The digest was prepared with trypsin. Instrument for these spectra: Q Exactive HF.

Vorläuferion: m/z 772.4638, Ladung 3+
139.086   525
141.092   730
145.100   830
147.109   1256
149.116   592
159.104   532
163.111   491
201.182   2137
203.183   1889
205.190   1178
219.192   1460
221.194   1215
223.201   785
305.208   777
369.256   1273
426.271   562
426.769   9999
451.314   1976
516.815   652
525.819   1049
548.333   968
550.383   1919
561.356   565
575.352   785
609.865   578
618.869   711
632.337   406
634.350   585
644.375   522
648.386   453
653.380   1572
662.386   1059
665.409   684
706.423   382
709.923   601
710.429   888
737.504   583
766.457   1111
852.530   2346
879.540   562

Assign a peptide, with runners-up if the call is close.
(+304.21)-K(+304.21)DPTVSSLLTDVK(+304.21), probability 0.99

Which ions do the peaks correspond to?
451.31 y1, 550.38 y2, 665.41 y3, 766.46 y4, 879.54 y5, 737.50 b1, 369.26 b1^2, 852.53 b2, 426.77 b2^2, 525.82 b4^2, 575.35 b5^2, 618.87 b6^2, 662.39 b7^2, 648.39 y3-NH3, 516.82 b4-H2O^2, 609.87 b6-H2O^2, 653.38 b7-H2O^2, 709.92 b8-H2O^2, 305.21 whole tag, 710.43 b8-H2O^2 iso1

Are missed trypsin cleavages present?
The peptide has 1, after K1.

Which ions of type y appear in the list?
y1, y2, y3, y4 and y5.